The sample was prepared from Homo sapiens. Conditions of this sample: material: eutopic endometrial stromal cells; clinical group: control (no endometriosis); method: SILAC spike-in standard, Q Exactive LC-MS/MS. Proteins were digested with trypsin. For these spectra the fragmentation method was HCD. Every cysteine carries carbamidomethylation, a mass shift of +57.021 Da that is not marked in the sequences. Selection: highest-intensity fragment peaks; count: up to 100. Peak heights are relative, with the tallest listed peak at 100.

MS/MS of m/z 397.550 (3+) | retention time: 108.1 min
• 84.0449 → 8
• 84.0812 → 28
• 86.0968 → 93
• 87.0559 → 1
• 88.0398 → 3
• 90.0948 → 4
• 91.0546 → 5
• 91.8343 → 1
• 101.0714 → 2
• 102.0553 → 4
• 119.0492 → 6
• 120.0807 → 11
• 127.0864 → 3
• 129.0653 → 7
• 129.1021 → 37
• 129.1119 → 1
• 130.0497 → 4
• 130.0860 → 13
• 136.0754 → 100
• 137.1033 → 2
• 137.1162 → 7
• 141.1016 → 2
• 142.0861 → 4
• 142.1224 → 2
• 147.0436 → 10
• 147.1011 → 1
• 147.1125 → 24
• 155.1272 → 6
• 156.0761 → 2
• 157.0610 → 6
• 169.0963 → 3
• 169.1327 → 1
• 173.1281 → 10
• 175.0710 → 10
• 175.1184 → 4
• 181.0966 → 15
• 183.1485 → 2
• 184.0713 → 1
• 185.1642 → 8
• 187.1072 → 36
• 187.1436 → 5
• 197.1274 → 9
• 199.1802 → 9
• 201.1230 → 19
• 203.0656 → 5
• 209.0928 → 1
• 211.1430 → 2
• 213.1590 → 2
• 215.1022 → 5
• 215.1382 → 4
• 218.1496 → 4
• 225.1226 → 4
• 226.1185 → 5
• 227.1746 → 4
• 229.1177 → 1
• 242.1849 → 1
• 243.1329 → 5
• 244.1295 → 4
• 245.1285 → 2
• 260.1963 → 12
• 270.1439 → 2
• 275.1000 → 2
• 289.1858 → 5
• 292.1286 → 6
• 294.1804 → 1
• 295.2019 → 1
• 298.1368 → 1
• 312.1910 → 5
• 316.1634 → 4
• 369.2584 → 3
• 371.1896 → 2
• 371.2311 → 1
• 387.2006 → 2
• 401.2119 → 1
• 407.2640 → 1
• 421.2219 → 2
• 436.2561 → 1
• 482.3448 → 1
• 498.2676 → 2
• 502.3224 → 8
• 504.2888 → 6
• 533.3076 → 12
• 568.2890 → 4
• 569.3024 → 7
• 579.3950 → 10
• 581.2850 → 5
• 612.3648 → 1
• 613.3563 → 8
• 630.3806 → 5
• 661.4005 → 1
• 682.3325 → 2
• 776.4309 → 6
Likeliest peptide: N[+0.9840]SLVDKPFAAK - 0.99
Monoisotopic mass: 1189.6343 Da
Intensity explained: 40%
Cleavages seen: 8 of 10
Measured neutral mass: 1189.628 Da
Order taken from the database: N1-S2, L3-V4
Ion assignments:
| m/z | ion |
|---|---|
| 147.1125 | y1 |
| 218.1496 | y2 |
| 289.1858 | y3 |
| 436.2561 | y4 |
| 533.3076 | y5 |
| 661.4005 | y6 |
| 776.4309 | y7 |
| 203.0656 | b2 |
| 129.1021 | y1-18 |
| 130.0860 | y1-17 |
| 201.1230 | y2-17 |
| 298.1368 | b3-18 |
| 88.0398 | a1 |
| 175.0710 | a2 |
| 316.1634 | internal PFA |
| 387.2006 | internal PFAA |
| 84.0812 | imm. K-17 |
| 86.0968 | imm. L/I |
| 120.0807 | imm. F |